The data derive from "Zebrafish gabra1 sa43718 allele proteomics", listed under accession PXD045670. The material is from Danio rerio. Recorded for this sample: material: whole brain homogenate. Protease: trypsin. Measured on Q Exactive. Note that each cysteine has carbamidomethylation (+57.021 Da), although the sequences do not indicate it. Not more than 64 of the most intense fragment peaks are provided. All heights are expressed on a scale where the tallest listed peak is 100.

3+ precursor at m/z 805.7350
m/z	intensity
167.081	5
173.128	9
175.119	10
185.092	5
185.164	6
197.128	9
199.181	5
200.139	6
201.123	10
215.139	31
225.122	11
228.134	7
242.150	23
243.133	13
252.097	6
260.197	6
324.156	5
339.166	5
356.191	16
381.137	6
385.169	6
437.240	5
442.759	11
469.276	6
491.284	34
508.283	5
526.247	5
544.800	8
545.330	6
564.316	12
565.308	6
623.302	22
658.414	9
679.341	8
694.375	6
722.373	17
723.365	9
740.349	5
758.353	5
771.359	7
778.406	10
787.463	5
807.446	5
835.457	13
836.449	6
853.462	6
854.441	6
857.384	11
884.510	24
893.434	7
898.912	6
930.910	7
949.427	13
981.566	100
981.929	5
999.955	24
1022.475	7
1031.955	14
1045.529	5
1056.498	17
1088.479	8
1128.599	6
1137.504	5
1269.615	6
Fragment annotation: 260.197 y2, 545.330 y5, 658.414 y6, 787.463 y7, 884.510 y8, 442.759 y8(2+), 981.566 y9, 491.284 y9(2+), 1128.599 y10, 242.150 b2, 356.191 b3, 469.276 b4, 225.122 b2-NH3, 339.166 b3-NH3, 740.349 b7-H2O, 173.128 internal LS-CO, 200.139 internal NL-CO, 201.123 internal LS, 215.139 internal IE-CO, 228.134 internal NL, 243.133 internal IE, 324.156 internal PPE, 437.240 internal PPEL, 526.247 internal PELAD, 623.302 internal PPELAD
Putative IDs:
1. LQNLSDSIEEGTM[+15.9949]PPELADVIK	0.99
Mods: oxidation on M13 | Formula: C103H171N25O39S | Error: -2.3 ppm | Share of listed intensity explained: 54% | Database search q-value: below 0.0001 | Protein match: Guanine nucleotide-binding protein G(T) subunit alpha-2 isoform X1 (gnat2, A0AC58G638) | Position in protein: 107-128 | Organism: Danio rerio